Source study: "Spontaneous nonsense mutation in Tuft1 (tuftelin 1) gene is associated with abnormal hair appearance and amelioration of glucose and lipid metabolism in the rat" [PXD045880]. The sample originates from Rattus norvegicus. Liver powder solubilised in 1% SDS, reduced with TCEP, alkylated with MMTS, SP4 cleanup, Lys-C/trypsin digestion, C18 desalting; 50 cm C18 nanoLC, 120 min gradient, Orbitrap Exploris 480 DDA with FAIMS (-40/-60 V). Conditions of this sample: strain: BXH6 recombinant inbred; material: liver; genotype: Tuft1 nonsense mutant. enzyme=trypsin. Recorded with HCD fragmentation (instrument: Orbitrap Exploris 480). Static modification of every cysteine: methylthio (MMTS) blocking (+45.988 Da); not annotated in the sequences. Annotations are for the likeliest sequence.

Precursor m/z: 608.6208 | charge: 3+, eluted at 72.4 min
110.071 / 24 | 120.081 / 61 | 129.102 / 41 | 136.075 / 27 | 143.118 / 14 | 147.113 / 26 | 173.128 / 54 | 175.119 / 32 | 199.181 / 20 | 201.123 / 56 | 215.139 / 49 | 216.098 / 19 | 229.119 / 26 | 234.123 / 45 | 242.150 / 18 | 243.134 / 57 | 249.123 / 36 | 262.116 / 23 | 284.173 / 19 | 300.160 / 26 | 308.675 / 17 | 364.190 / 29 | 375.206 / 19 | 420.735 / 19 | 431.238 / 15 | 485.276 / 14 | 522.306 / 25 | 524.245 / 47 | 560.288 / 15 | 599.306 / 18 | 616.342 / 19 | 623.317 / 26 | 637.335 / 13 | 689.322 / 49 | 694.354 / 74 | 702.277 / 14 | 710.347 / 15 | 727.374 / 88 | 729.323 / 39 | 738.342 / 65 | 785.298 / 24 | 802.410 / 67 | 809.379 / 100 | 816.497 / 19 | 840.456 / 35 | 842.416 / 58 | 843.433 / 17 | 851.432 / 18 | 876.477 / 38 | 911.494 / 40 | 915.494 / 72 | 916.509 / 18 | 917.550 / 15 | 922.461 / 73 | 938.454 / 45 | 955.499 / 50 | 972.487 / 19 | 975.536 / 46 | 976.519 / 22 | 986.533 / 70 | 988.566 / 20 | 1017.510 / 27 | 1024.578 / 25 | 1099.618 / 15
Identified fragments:
mz,ion
120.08,imm. F
175.12,y(1)
216.10,b(2)
522.31,y(4)
637.34,y(5)
694.35,y(6)
702.28,b(6)
785.30,b(7)-H2O
809.38,y(7)
922.46,y(8)
Match: SQNEQDTVLDGDFTVR
Confidence: 99%
Calculated monoisotopic mass: 1822.8333 Da
Precursor error: +4.0 ppm
Matched intensity: 20%
Bonds covered: 8 of 15
Neutral mass: 1822.841 Da